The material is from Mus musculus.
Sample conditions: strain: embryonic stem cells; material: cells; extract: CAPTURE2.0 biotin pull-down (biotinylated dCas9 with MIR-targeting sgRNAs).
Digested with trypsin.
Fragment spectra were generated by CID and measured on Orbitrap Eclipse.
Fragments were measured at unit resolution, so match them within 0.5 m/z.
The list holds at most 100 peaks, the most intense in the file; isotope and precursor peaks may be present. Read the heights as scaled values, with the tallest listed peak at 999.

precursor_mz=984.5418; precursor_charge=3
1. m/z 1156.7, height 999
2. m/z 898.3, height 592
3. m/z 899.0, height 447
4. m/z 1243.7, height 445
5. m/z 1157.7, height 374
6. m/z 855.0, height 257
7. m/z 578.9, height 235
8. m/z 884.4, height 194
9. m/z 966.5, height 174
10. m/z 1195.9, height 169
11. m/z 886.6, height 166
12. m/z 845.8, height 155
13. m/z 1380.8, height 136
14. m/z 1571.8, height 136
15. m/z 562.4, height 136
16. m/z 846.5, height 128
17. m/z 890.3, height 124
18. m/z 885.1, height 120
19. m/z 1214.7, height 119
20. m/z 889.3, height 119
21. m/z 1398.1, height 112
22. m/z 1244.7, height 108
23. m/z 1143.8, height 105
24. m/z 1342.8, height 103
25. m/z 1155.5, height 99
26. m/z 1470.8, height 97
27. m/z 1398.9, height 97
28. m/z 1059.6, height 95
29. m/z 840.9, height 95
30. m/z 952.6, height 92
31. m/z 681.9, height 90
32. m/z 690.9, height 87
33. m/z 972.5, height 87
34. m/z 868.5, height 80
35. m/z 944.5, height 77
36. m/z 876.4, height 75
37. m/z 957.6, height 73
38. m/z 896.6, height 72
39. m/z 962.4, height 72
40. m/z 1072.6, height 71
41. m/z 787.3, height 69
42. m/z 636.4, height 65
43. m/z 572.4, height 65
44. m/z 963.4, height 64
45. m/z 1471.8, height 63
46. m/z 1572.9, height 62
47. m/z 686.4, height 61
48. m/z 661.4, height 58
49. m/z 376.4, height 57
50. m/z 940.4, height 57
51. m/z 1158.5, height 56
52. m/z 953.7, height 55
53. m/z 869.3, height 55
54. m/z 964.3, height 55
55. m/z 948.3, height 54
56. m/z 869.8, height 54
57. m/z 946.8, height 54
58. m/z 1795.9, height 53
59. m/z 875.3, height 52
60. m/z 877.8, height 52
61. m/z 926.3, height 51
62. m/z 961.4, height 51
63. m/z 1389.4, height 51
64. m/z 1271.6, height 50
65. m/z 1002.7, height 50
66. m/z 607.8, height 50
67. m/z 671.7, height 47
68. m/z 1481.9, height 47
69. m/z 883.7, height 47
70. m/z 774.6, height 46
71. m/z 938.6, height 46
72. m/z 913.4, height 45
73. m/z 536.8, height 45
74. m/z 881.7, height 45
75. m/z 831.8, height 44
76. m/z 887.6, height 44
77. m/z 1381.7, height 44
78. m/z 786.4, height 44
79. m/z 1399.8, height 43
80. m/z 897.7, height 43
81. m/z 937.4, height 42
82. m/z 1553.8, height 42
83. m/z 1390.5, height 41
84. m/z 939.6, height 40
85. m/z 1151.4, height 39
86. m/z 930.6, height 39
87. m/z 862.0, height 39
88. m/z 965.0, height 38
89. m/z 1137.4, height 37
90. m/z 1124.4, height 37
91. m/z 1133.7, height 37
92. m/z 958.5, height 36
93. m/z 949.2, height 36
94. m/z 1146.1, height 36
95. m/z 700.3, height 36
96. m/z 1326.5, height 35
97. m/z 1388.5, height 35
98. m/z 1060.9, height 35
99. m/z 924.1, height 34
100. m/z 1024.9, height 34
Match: (+229.16)-AGQTVTVWAAGAGATHSPPSTLVWK(+229.16)
Confidence: 99%
Alternatives: none close
Molecular formula: C129[13C]8H213N33[15N]2O37; Share of listed intensity explained: 54%; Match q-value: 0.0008; Precursor neutral mass: 2950.604 Da; Order not fixed by the main ion series: G2-V5, T6-V7, G13-A14, P19-T21
Fragment annotation: y_8 at 1156.7; b_17(2+) at 898.3; y_9 at 1243.7; y_8 M+1 at 1157.7; b_16(2+) at 855.0; y_8(2+) at 578.9; b_23(2+) at 1195.9; b_7 at 886.6; y_10 at 1380.8; b_15 at 1571.8; y_2 at 562.4; b_10 at 1214.7; y_9 M+1 at 1244.7; b_12 at 1342.8; b_14 at 1470.8; y_7 at 1059.6; y_14(2+) at 840.9; y_10(2+) at 690.9; b_7-H2O at 868.5; b_8 at 1072.6; b_14 M+1 at 1471.8; b_15 M+1 at 1572.9; b_5 at 686.4; y_3 at 661.4; y_1 at 376.4; b_7-H2O M+1 at 869.3; b_17 at 1795.9; b_11 at 1271.6; y_11 at 1481.9; y_4 at 774.6; b_7 M+1 at 887.6; b_15(2+) at 786.4; b_15-H2O at 1553.8; y_20(2+) at 1133.7; b_22(2+) at 1146.1; y_24(2+) at 1326.5